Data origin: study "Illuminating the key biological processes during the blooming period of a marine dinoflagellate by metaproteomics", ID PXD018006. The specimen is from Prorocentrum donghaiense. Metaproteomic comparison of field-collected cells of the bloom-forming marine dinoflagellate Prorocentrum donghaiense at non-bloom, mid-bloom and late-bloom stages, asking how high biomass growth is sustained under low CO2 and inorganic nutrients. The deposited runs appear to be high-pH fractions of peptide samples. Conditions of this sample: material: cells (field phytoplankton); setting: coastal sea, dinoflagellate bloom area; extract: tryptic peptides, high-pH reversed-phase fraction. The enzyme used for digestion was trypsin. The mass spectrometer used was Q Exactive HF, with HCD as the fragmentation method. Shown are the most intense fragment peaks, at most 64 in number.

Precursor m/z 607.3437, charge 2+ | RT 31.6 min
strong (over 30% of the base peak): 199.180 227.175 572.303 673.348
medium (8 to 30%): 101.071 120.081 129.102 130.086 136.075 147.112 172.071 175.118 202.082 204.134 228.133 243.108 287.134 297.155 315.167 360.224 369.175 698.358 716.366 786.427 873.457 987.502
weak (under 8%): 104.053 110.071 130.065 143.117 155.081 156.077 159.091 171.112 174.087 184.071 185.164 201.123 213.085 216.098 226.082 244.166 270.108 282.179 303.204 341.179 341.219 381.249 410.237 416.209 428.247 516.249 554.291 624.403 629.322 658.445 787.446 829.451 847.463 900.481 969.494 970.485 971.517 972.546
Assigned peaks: 147.112 (y1 +K), 204.134 (y2 +G), 303.204 (y3 +V), 360.224 (y4 +G), 572.303 (y6 +PD), 673.348 (y7 +T), 786.427 (y8 +L), 873.457 (y9 +S), 987.502 (y10 +N), 227.175 (b2 +LL), 341.219 (b3 +N), 428.247 (b4 +S), 129.102 (y1-H2O), 130.086 (y1-NH3), 554.291 (y6-H2O), 969.494 (y10-H2O), 970.485 (y10-NH3), 410.237 (b4-H2O), 199.180 (a2), 174.087 (internal NS-CO), 184.071 (internal NS-H2O), 201.123 (internal SL), 202.082 (internal NS), 213.085 (internal PD), 228.133 (internal LN), 270.108 (internal PDG), 297.155 (internal LNS-H2O), 315.167 (internal LNS), 369.175 (internal PDGV), 416.209 (internal NSLT)
Candidate: LLNSLTPDGVGK, very high
Chemical formula: C53H92N14O18 | Precursor error: +1.2 ppm | Explained intensity: 69% | Cleavages seen: 9 of 11 | Measured neutral mass: 1212.673 Da | Residues whose order the peaks leave open: P7-D8